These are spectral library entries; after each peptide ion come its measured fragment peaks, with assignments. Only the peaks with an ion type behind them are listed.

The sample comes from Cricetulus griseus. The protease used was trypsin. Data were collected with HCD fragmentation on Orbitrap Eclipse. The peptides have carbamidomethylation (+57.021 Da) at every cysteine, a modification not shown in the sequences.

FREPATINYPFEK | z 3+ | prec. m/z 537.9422
258.145	89	y2-H2O
265.640	133	b4 2+
276.160	85	y2
342.676	119	b6-H2O 2+
351.682	95	b6 2+
374.169	211	int(PFE)
433.222	144	b3
520.275	999	y4
573.315	123	a5
601.311	388	b5
674.364	145	a6
683.335	270	y5
684.343	576	b6-H2O
702.357	796	b6
780.359	159	y6-NH3
797.377	575	y6
815.439	129	b7
910.465	105	y7
929.482	174	b8
Confidence: secure

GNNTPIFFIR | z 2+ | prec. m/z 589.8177
155.045	60	b2-NH3
172.071	179	b2
175.118	207	y1
183.148	98	int(PI-CO)
188.103	53	int(NT-CO)
211.145	54	int(PI)
216.097	81	int(NT)
269.088	73	b3-NH3
288.204	60	y2
370.138	36	b4-NH3
387.162	65	b4
396.742	78	y6 2+
435.272	95	y3
495.286	53	y8-H2O 2+
582.338	179	y4
695.429	90	y5
792.475	999	y6
893.519	97	y7
1007.565	75	y8
Confidence: secure